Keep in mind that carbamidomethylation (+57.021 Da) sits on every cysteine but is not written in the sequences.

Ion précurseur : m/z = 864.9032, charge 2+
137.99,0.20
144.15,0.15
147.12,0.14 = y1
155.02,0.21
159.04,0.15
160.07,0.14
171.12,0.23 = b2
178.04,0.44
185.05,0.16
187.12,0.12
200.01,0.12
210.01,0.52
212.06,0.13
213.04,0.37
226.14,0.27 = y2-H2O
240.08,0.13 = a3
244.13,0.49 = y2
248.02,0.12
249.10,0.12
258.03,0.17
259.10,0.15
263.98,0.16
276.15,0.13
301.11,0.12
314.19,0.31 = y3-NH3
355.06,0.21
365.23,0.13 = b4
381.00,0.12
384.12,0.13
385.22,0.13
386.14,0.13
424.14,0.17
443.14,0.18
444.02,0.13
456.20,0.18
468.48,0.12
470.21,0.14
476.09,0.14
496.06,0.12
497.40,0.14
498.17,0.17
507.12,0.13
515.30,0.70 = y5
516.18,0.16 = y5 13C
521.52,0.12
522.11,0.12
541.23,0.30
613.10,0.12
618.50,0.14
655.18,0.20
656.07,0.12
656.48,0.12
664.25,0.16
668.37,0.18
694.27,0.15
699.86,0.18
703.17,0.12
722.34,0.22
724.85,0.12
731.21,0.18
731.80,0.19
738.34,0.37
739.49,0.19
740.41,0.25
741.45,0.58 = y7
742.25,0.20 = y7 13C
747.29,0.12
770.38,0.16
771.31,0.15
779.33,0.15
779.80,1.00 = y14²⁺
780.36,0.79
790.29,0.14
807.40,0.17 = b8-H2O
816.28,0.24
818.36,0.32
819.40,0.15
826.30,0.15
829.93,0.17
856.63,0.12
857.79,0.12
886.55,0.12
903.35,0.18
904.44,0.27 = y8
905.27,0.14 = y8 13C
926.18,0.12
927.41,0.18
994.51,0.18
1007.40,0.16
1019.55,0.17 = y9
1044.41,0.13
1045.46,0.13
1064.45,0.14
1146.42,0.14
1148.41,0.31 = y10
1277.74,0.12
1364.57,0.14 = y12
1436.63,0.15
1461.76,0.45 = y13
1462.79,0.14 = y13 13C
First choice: LGPPSEEDYPQ[+0.9840]PSSPK, 98%
Mods: deamidation on Q11 | Mass error: +1.6 ppm | Explained intensity: 30% | Precursor neutral mass: 1727.792 Da

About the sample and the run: Protease: trypsin. Fragmentation was carried out by HCD. Expect fragment mass errors of up to 0.5 m/z.